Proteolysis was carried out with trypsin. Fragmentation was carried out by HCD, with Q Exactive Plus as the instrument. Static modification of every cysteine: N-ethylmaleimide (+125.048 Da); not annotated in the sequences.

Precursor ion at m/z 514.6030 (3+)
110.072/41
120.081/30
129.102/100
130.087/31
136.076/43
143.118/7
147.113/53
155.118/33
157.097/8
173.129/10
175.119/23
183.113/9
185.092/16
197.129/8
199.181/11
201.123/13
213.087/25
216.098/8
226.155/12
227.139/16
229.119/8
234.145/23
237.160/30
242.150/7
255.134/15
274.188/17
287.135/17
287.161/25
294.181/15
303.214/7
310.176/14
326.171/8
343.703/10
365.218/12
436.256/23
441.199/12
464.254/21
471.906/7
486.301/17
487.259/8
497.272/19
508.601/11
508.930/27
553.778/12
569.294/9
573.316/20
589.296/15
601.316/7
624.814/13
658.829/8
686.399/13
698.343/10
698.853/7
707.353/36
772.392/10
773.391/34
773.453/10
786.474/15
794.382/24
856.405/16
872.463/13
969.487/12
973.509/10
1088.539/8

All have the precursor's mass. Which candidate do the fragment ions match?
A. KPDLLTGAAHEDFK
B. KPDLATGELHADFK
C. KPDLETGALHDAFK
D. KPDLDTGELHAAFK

D, that is, KPDLDTGELHAAFK.

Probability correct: 99%
Peak annotations: y1-H2O at 129.10 | y1 at 147.11 | Imm-H at 110.07 | y13²⁺ at 707.35 | y1-NH3 at 130.09 | Imm-F at 120.08 | p-NH3³⁺ at 508.93 | y5²⁺ at 287.16 | int PD at 213.09 | y4 at 436.26 | y5 at 573.32 | b8 at 856.41 | int PD-CO at 185.09 | y2 at 294.18 | b11²⁺ at 589.30 | b12²⁺ at 624.81 | y6 at 686.40 | int DL-CO at 201.12 | y8 at 872.46 | y3 at 365.22 | b10²⁺ at 553.78 | b9 at 969.49 | b2 at 226.16 | int PDLD at 441.20 | p-H2O³⁺ at 508.60 | y6²⁺ at 343.70 | y9 at 973.51 | b13²⁺ at 698.34 | b5 at 569.29 | y3²⁺ at 183.11 | y10 at 1088.54 | y12²⁺ at 658.83 | y9²⁺ at 487.26 | int DL at 229.12 | int PDL at 326.17 | y11²⁺ at 601.32 | y13³⁺ at 471.91